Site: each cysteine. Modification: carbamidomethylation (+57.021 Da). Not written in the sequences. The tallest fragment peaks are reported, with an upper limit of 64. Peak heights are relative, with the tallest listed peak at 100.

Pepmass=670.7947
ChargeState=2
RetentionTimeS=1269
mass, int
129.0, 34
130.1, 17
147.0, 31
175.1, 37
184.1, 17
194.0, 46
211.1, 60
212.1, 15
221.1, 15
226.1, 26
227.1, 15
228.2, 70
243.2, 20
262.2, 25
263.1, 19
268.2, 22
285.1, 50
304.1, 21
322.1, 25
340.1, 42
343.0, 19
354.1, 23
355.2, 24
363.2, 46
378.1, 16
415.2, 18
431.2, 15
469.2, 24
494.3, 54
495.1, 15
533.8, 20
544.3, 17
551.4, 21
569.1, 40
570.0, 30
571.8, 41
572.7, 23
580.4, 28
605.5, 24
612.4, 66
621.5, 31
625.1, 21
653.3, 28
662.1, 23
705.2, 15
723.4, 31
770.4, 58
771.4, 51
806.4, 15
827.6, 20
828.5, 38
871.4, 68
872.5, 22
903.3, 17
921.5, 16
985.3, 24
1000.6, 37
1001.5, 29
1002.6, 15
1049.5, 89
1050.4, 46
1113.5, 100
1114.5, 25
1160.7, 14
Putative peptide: VQGADM(ox)TQMTDK
Posterior probability: 0.99
Modifications: oxidation on M6
Molecular formula: C52H89N15O22S2
Monoisotopic mass: 1339.5748 Da
Error: +0.0 ppm
Backbone bonds with an ion: 8 of 11
From protein: Broad-specificity linear acyl-CoA dehydrogenase FadE5 (fadE5, Q3L887)
Location: 327-338
Protein's organism: Mycolicibacterium smegmatis
Neutral mass: 1339.575 Da
Ions assigned: y1 at 147.0 | b2-NH3 at 211.1 | b2 at 228.2 | y2 at 262.2 | b3-NH3 at 268.2 | b3 at 285.1 | y3 at 363.2 | y4 at 494.3 | y11++ at 621.5 | precursor-H2O++ at 662.1 | y6 at 723.4 | y10 at 1113.5 | y10 isotope at 1114.5

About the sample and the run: Derived from Mycolicibacterium smegmatis. Experimental condition: material: whole cells; medium: Middlebrook 7H9; time: mid-exponential phase (OD600 0.8); genotype: wild type. Enzyme used for proteolysis: trypsin. Instrument of acquisition: Orbitrap Fusion. Low-resolution MS/MS; allow 0.5 m/z on fragment masses.